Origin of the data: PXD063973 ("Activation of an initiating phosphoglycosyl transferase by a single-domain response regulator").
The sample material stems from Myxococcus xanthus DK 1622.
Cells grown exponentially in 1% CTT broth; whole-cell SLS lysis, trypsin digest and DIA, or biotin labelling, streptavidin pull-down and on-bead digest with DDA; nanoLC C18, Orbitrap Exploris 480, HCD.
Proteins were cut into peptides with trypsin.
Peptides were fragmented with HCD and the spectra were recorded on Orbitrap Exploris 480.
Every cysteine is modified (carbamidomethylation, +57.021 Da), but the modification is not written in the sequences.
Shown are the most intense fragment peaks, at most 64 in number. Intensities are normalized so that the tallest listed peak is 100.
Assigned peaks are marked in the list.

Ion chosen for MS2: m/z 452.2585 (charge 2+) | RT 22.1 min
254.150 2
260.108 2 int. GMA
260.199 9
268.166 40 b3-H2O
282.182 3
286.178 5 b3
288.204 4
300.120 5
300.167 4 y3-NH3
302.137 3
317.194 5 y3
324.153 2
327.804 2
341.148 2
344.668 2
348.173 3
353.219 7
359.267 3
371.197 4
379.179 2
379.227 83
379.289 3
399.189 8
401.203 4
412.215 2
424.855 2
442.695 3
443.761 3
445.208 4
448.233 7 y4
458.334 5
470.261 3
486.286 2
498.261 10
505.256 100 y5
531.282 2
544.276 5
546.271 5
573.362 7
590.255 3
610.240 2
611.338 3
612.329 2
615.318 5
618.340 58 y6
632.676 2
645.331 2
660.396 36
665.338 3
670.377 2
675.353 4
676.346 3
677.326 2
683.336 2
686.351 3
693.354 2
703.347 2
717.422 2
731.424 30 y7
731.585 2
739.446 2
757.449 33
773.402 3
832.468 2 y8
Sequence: ATLLGMAAR
How sure: 99%
PTMs: none; Chemical formula: C38H70N12O11S; Precursor mass error: +1.9 ppm; Bonds covered: 6 of 8; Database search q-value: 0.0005; Source protein: Non-ribosomal peptide synthase/polyketide synthase (MXAN_4299, Q1D4E9); Position in protein: 1952-1960; Neutral mass: 902.502 Da; Residues the ladder does not order: A7-R9